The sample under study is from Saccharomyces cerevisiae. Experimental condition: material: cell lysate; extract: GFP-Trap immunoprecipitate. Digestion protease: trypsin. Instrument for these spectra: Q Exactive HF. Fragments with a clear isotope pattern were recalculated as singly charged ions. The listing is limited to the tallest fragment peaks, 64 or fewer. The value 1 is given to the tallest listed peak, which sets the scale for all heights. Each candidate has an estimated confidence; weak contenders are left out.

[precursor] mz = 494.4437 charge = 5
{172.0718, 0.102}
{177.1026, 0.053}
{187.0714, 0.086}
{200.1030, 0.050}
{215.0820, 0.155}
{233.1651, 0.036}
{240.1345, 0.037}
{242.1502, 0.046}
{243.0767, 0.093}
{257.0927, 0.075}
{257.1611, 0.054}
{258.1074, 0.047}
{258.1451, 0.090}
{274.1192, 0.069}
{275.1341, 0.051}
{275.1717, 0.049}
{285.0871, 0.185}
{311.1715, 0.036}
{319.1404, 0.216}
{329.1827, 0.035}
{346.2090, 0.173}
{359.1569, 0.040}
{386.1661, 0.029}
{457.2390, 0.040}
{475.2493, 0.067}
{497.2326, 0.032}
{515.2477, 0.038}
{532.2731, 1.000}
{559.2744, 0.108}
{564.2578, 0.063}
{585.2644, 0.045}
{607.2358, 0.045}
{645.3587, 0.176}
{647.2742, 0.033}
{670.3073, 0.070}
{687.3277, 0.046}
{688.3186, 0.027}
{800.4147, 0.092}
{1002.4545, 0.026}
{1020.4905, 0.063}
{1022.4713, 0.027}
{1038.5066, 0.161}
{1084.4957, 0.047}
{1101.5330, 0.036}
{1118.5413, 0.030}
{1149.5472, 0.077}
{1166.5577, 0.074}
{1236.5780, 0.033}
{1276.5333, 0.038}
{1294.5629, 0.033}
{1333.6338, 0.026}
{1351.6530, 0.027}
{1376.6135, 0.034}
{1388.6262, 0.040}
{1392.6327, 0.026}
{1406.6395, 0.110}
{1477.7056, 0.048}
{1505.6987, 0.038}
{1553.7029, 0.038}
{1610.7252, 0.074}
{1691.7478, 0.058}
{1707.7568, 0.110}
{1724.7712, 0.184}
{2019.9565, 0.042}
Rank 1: unidentified